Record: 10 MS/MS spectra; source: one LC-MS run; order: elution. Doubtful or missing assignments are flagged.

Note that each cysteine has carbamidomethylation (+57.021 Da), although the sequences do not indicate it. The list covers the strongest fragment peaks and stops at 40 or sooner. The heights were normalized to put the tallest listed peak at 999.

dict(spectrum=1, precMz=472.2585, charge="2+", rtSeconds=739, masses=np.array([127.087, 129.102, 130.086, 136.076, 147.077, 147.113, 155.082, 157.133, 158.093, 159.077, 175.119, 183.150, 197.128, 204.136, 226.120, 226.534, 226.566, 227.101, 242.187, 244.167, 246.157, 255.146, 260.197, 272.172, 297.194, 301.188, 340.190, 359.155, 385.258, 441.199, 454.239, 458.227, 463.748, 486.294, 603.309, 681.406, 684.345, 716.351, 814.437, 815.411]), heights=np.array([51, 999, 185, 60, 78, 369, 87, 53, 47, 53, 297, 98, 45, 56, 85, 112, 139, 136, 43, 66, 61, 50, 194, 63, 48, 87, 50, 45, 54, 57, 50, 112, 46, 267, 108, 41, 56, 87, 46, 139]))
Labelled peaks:
mz,ion
129.102,y1-H2O
130.086,y1-NH3
147.113,y1
242.187,y2-H2O
260.197,y2
340.190,int. PEI
441.199,b4-NH3
458.227,b4
463.748,precursor-NH3++
486.294,y4
716.351,y6
815.411,y7
Matches: {"KVDDPEIK": 0.99}
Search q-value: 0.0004; Neutral mass: 942.502 Da

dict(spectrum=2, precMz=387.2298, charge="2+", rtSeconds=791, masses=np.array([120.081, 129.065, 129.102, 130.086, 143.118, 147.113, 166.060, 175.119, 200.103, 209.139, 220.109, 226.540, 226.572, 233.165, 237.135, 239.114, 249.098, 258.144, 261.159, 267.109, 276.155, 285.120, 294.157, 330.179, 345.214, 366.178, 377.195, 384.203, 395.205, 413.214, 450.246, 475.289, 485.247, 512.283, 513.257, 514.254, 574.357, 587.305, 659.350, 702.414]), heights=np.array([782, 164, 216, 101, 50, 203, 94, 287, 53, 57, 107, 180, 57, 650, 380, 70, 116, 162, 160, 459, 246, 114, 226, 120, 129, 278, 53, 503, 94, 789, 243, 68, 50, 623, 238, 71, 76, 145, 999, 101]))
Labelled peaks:
mz,ion
129.065,b2
129.102,y1-H2O
130.086,y1-NH3
147.113,y1
200.103,b3
475.289,y4
514.254,b6
574.357,y5
702.414,y7
Matches: {"AGAVQSIK": 0.90}
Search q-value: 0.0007; Neutral mass: 772.445 Da

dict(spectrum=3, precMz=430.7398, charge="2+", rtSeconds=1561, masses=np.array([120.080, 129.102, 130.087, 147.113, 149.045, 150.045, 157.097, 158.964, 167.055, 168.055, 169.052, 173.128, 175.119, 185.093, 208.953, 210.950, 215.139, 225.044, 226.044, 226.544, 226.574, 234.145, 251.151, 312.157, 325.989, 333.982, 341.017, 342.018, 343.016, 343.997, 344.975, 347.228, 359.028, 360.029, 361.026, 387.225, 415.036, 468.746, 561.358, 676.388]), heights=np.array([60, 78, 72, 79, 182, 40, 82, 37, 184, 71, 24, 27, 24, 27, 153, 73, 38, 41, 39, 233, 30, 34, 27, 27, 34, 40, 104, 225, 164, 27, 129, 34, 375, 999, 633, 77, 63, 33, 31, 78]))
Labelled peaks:
mz,ion
129.102,y1-H2O
130.087,y1-NH3
147.113,y1
157.097,a2
185.093,b2
234.145,y2
347.228,y3
387.225,y7++
561.358,y5
676.388,y6
Matches: {"SPDTLLSK": 0.90}
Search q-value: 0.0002; Neutral mass: 859.465 Da

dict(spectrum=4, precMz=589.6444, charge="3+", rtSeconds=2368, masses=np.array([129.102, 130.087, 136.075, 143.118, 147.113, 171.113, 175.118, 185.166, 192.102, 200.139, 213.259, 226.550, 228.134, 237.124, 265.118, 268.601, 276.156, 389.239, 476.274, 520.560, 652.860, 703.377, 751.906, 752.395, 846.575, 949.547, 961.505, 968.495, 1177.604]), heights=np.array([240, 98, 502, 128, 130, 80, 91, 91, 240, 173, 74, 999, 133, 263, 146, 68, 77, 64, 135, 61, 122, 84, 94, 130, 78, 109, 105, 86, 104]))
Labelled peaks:
mz,ion
129.102,y1-H2O
130.087,y1-NH3
136.075,imm(Y)
147.113,y1
237.124,a2
265.118,b2
276.156,y2
389.239,y3
476.274,y4
652.860,y12++
703.377,y13++
751.906,y14++
Matches: {"YTPTKGSNDTLLSIEK": 0.90}
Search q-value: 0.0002; Neutral mass: 1765.911 Da

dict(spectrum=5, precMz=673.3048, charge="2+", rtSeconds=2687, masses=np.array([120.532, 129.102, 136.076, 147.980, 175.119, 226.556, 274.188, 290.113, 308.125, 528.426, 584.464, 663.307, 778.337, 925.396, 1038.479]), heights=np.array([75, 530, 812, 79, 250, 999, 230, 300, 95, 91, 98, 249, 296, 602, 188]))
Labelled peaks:
mz,ion
136.076,imm(Y)
175.119,y1
290.113,b3-H2O
308.125,b3
663.307,y6
778.337,y7
925.396,y8
1038.479,y9
Matches: {"GSYLFDSQTGDR": 0.90}
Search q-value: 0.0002; Neutral mass: 1344.595 Da

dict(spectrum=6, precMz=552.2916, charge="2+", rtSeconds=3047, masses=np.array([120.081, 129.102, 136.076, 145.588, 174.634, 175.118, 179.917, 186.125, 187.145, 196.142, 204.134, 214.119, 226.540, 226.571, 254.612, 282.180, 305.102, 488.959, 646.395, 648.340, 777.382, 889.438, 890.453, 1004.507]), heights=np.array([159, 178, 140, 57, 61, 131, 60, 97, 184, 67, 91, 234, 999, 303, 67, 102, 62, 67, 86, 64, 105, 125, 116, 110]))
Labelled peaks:
mz,ion
129.102,y1-H2O
186.125,a2
204.134,y2
214.119,b2
648.340,y6
777.382,y7
1004.507,y9
Matches: {"VNIEVDMVGK": 0.99}
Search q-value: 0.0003; Neutral mass: 1102.569 Da

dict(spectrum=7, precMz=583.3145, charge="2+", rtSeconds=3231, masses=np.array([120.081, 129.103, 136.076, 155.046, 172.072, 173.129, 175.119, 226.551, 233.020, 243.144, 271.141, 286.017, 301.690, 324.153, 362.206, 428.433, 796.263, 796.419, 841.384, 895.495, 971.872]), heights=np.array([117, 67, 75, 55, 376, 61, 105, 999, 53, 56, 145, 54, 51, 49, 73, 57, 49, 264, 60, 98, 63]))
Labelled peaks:
mz,ion
120.081,imm(F)
129.103,y1-H2O
155.046,b2-NH3
172.072,b2
243.144,a3
271.141,b3
362.206,y4
796.419,y8
895.495,y9
Matches: {"GNVVTSVFSAGK": 0.90}
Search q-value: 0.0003; Neutral mass: 1164.614 Da

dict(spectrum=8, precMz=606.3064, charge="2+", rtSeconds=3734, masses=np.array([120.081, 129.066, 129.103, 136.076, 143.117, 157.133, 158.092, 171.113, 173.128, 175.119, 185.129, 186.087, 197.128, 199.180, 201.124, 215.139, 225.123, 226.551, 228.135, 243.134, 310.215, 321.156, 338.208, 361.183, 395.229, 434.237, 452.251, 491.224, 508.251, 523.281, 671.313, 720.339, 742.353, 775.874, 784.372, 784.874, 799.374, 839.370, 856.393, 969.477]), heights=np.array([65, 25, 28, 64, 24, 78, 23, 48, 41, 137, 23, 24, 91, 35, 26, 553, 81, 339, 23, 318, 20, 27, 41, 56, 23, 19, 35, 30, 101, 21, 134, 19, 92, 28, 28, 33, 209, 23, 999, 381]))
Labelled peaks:
mz,ion
120.081,imm(F)
129.066,int. GA
136.076,imm(Y)
143.117,int. IG-CO
158.092,y1-NH3
171.113,int. IG
175.119,y1
186.087,int. GGA
215.139,a2
225.123,b2-H2O
228.135,int. IGG
243.134,b2
338.208,b3-H2O
361.183,y3
395.229,b4-H2O
452.251,b5-H2O
491.224,y4-NH3
508.251,y4
671.313,y5
742.353,y6
799.374,y7
839.370,y8-NH3
856.393,y8
969.477,y9
Matches: {"ELIGGAYFGER": 0.99}
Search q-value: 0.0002; Neutral mass: 1210.598 Da

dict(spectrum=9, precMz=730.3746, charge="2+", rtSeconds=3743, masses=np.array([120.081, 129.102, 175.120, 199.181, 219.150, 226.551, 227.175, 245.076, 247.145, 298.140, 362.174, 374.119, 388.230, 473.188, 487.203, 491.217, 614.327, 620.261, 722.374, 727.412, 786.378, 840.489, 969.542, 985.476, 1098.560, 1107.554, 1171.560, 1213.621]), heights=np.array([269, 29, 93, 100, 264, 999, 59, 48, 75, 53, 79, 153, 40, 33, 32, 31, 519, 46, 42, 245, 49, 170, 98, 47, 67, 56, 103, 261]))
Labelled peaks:
mz,ion
120.081,imm(F)
175.120,y1
199.181,int. II-CO
219.150,a2
227.175,int. II
245.076,int. DE
247.145,b2
298.140,int. PEA
362.174,b3
374.119,int. DEE
388.230,y4
473.188,int. VDEE
487.203,int. DEEI
491.217,b4
614.327,y6
620.261,b5
727.412,y7
840.489,y8
969.542,y9
1098.560,y10
1213.621,y11
Matches: {"FVDEEIIPEAAAR": 0.99}
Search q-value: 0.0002; Neutral mass: 1458.735 Da

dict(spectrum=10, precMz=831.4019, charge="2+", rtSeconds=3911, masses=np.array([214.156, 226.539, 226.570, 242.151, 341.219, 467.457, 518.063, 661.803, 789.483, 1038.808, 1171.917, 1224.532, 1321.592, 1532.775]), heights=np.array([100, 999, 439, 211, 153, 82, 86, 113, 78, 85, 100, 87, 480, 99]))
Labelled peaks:
mz,ion
214.156,a2
242.151,b2
341.219,b3
1224.532,y10
1321.592,y11
Matches: {"QLVPSWCESELASR": 0.60}
Neutral mass: 1660.789 Da

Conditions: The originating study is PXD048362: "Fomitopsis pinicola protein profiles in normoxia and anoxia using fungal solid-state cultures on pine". The sample derives from Fomitopsis pinicola. Proteins were digested with trypsin. MS instrument: Orbitrap Exploris 480.